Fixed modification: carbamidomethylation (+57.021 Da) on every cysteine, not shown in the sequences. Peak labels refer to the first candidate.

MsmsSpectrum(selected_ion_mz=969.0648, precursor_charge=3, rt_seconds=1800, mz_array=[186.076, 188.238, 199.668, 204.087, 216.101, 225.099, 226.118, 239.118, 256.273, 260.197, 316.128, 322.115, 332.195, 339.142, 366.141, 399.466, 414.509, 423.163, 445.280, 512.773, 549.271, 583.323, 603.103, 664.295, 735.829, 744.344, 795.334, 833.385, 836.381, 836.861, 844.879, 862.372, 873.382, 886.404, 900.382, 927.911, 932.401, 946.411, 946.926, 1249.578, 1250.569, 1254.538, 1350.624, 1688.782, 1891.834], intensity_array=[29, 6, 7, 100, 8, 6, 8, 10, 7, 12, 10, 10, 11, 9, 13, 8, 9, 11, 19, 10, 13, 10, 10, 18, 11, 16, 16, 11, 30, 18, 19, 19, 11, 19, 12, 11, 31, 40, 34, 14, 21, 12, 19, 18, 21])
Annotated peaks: 260.197 (y2 +IK); 549.271 (y4 +CE); 664.295 (y5 +D); 795.334 (y6 +M); 932.401 (y7 +H); 1249.578 (y10 +GFL); 1350.624 (y11 +T); 744.344 (y12²⁺ +H); 339.142 (b3 +SNH); 735.829 (y12-NH3²⁺); 322.115 (b3-NH3); 423.163 (b4-NH3); 186.076 (HexNAc-H2O oxonium); 204.087 (HexNAc oxonium); 366.141 (HexHexNAc oxonium); 844.879 (Y0²⁺); 946.411 (Y1²⁺); 1891.834 (Y1)
Leading candidate: SN(+1216.42)HTGFLHMDCEIK (0.90)
Molecular formula: C117H185N23O58S2
Bonds covered: 8 of 13
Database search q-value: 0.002
Protein's organism: Homo sapiens
Measured neutral mass: 2904.173 Da
Stretches of unproven order: S1-N2, G5-L7, C11-E12, I13-K14

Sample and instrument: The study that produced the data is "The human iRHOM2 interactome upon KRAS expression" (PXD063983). The sample derives from Homo sapiens. Recorded for this sample: material: cells (anti-HA immunoprecipitate); genotype: HA-iRhom2 wild type; treatment: GFP control; medium: DMEM high glucose with 10% FBS; extract: anti-HA pull-down, on-bead tryptic digest. The protein sample was treated with trypsin for digestion. Setup: Q Exactive, HCD.